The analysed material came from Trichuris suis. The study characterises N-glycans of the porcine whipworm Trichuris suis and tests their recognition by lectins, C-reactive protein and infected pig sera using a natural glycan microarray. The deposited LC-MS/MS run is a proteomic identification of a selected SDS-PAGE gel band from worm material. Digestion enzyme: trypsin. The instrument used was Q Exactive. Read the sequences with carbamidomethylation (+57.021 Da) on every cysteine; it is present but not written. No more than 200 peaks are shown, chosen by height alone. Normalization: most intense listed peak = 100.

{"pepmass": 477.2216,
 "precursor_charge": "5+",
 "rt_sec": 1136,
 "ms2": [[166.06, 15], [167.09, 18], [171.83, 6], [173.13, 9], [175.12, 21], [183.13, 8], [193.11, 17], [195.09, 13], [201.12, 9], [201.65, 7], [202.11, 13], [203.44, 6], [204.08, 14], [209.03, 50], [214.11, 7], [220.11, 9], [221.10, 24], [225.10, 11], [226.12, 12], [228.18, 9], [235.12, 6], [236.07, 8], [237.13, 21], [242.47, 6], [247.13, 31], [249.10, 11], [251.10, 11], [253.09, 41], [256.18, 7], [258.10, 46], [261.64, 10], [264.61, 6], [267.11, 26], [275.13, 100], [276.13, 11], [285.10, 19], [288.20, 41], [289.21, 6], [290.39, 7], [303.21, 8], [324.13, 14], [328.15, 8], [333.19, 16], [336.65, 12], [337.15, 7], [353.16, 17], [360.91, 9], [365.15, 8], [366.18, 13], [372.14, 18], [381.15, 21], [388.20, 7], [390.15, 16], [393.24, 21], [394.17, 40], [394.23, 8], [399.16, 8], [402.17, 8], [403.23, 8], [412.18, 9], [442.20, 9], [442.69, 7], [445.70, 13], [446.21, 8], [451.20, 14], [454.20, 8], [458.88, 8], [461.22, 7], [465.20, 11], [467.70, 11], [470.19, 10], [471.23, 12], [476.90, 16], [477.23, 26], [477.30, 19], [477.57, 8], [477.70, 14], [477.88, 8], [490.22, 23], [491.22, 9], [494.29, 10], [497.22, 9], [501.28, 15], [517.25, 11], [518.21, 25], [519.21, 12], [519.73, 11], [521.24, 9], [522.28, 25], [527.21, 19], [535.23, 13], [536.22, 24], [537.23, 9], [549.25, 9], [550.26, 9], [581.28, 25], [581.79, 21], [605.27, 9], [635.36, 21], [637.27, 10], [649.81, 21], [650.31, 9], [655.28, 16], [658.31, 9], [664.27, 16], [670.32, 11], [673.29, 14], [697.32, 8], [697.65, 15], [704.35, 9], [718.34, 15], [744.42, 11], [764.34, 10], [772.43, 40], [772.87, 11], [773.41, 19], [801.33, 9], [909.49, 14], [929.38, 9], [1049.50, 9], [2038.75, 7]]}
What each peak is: 536.22 [y5+], 673.29 [y6+], 225.10 [y6+++], 256.18 [b2+], 393.24 [b3+], 522.28 [b4+], 261.64 [b4++], 635.36 [b5+], 772.43 [b6+], 909.49 [b7+], 581.28 [b9++], 649.81 [b10++], 718.34 [b11++], 697.32 [b17+++], 275.13 [y2-H2O+], 518.21 [y5-H2O+], 655.28 [y6-H2O+], 929.38 [y8-H2O+], 465.20 [y8-H2O++], 228.18 [a2+], 494.29 [a4+], 744.42 [a6+], 324.13 [int. HGE], 366.18 [int. VHE], 381.15 [int. HGEG], 390.15 [int. HHD], 412.18 [int. HHH], 517.25 [int. HELH], 527.21 [int. HHHD], 276.13 [y2-H2O+ M+1], 519.21 [y5-H2O+ M+1], 581.79 [b9++ M+1]
Proposed peptides:
1. RVHELHHHDHHHHHGEGHH (99%)
Calculated monoisotopic mass: 2381.0672 Da
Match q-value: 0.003
Precursor neutral mass: 2381.072 Da
Peptide ends: one end was not made by the enzyme
Residues the ladder does not order: R1-V2, H8-D9, G15-G17